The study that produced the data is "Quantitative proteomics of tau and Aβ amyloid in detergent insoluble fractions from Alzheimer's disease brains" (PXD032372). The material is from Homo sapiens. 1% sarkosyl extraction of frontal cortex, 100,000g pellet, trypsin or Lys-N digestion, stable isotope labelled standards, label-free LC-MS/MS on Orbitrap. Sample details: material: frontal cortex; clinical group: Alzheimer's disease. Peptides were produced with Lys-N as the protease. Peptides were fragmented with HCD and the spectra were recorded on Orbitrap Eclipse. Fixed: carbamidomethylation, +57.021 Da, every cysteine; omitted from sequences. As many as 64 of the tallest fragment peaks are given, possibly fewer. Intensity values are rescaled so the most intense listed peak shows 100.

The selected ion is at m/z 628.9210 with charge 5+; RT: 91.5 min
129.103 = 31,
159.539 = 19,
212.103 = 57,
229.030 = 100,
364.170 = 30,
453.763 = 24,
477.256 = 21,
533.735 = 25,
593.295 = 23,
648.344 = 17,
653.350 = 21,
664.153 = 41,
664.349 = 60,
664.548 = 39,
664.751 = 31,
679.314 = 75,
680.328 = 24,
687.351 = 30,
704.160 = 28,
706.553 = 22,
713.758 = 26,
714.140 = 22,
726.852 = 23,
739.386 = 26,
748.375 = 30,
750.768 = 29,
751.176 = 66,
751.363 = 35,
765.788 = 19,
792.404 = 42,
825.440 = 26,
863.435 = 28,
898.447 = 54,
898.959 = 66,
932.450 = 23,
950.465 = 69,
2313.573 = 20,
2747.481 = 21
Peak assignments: y3 +HAH 364.170; y4 +L 477.256; y6 +SD 679.314; y7 +L 792.404; y8 +A 863.435; y9 +S 950.465; b2²⁺ +KK 129.103; b17²⁺ 898.447; y9-H2O 932.450; y13-H2O²⁺ 664.349
Best hit: KKVADALTNAVAHVDDM[+15.9949]PNALSALSDLHAH
Reliability: 0.90
Elemental formula: C134H218N40O45S
Calculated monoisotopic mass: 3139.5720 Da
Precursor error: -1.1 ppm
Bond coverage: 8 of 29
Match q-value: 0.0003
Source protein: Hemoglobin subunit alpha (HBA1, P69905)
Protein positions: 61-90
Organism: Homo sapiens
Measured neutral mass: 3139.569 Da
Stretches of unproven order: V3-M17, P18-L21, S25-D26, H28-H30